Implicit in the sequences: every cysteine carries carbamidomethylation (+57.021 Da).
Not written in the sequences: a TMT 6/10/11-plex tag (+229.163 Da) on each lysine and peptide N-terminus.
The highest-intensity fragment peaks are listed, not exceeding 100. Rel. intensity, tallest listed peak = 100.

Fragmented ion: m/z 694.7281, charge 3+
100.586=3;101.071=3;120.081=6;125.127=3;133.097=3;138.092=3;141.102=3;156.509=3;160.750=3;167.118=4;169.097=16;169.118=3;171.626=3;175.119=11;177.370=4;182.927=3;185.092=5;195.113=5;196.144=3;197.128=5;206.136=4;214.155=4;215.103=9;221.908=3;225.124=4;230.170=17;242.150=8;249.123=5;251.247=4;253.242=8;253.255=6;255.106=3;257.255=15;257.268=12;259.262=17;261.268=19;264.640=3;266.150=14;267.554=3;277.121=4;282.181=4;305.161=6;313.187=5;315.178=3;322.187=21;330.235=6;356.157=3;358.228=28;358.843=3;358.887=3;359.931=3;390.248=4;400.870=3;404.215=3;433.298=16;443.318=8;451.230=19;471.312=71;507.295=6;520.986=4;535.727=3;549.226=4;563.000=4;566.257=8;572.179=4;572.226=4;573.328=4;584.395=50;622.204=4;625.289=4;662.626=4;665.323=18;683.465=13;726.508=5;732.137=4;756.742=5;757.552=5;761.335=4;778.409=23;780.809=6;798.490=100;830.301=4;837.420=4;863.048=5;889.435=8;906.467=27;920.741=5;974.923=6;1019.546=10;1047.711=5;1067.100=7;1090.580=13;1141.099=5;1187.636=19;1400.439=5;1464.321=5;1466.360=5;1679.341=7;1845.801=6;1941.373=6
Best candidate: QLIVDPPAIQVVEEFR
Estimated confidence: 99%
Other possibilities: n/a
Mods: only the fixed ones; Formula: C93[13C]4H157N22[15N]O27; Error: -4.8 ppm; Matched intensity: 60%; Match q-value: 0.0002; Measured neutral mass: 2081.162 Da
Fragment annotation:
  101.071 imm Q
  120.081 imm F
  141.102 int PA-CO
  167.118 int PP-CO
  169.097 int PA
  175.119 y1
  195.113 int PP
  214.155 int IQ-CO
  215.103 int VD
  230.170 whole tag
  242.150 int IQ
  266.150 int PPA
  282.181 int PAI
  305.161 y2-NH3
  313.187 int AIQ
  322.187 y2
  330.235 a1
  358.228 b1
  443.318 a2
  451.230 y3
  471.312 b2
  507.295 int PPAIQ
  584.395 b3
  683.465 b4
  778.409 y6
  798.490 b5
  889.435 y7-NH3
  906.467 y7
  1019.546 y8
  1090.580 y9
  1187.636 y10

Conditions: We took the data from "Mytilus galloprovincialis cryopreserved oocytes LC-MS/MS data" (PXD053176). Organism(s): Mytilus galloprovincialis. The sample was digested using trypsin. The instrument in this experiment was LTQ Orbitrap Elite.